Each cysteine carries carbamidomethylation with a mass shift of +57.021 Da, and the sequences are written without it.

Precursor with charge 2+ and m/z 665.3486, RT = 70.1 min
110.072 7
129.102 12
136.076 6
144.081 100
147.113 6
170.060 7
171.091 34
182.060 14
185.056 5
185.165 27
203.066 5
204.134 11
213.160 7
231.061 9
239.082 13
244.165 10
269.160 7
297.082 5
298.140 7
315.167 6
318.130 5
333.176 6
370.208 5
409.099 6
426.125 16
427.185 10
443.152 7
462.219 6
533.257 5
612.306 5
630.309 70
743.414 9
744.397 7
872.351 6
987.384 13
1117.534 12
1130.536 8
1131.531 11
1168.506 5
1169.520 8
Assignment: LVDSDGSLAEVPK [0.90]
Modified residues: none
Molecular formula: C57H96N14O22
Calculated mass: 1328.6824 Da
Mass error: +0.2 ppm
Explained intensity: 14%
Bond coverage: 3 of 12
Protein match: Metalloreductase STEAP3 (Steap3, Q8CI59)
Residues: 14-26
Taxon: Mus musculus
Measured neutral mass: 1328.683 Da
Residues whose order the peaks leave open: L1-V2, D3-V11
Peak identities:
mz,ion
147.113,y1 +K
244.165,y2 +P
1117.534,y11
213.160,b2 +LV
129.102,y1-H2O
185.165,a2

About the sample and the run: The sample was prepared from Mus musculus. Experimental condition: genotype: wild type; material: lung; extract: integral membrane fraction (carbonate-extracted); time: adult. Digestion protease: trypsin.